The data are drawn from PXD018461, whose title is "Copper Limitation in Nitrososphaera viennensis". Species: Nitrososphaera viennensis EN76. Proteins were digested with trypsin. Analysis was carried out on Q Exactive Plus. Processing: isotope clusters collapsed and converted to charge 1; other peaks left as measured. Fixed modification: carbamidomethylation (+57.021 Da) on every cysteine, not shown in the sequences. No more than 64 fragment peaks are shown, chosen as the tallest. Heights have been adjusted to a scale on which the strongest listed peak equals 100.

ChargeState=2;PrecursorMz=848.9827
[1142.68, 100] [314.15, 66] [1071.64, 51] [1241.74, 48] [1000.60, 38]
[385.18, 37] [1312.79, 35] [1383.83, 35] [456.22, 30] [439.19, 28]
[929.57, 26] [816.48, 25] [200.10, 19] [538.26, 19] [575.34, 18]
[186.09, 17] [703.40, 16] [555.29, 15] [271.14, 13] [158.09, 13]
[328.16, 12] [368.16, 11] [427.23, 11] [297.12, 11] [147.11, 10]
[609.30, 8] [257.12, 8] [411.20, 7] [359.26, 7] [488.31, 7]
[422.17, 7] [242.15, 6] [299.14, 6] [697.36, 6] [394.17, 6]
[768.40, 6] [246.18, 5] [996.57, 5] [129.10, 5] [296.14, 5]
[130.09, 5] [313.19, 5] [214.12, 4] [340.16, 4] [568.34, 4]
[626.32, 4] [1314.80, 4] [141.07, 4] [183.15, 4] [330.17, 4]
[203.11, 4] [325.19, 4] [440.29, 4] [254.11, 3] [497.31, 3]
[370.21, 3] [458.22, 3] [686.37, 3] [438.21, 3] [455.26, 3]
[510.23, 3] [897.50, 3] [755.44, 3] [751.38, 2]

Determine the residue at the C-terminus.
Lysine (K)

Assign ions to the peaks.
- 1142.68: y11
- 314.15: b3
- 1071.64: y10
- 1241.74: y12
- 1000.60: y9
- 385.18: b4
- 1312.79: y13
- 1383.83: y14
- 456.22: b5
- 439.19: b5-NH3
- 929.57: y8
- 816.48: y7
- 200.10: int. AQ
- 538.26: b6-NH3
- 575.34: y5
- 186.09: b2
- 703.40: y6
- 555.29: b6
- 271.14: int. AQA
- 158.09: a2
- 368.16: b4-NH3
- 297.12: b3-NH3
- 147.11: y1
- 609.30: b7-NH3
- 359.26: y3
- 488.31: y4
- 242.15: int. LQ
- 697.36: b8
- 768.40: b9
- 246.18: y2
- 129.10: y1-H2O
- 296.14: b3-H2O
- 130.09: y1-NH3
- 313.19: int. AAVA
- 214.12: int. AAA
- 626.32: b7
- 330.17: int. SEL
- 370.21: int. QAAV
- 458.22: int. LQSE
- 686.37: y6-NH3
- 438.21: b5-H2O
- 751.38: b9-NH3

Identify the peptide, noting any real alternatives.
1. NAQAAVAAALLQSELVK - 0.99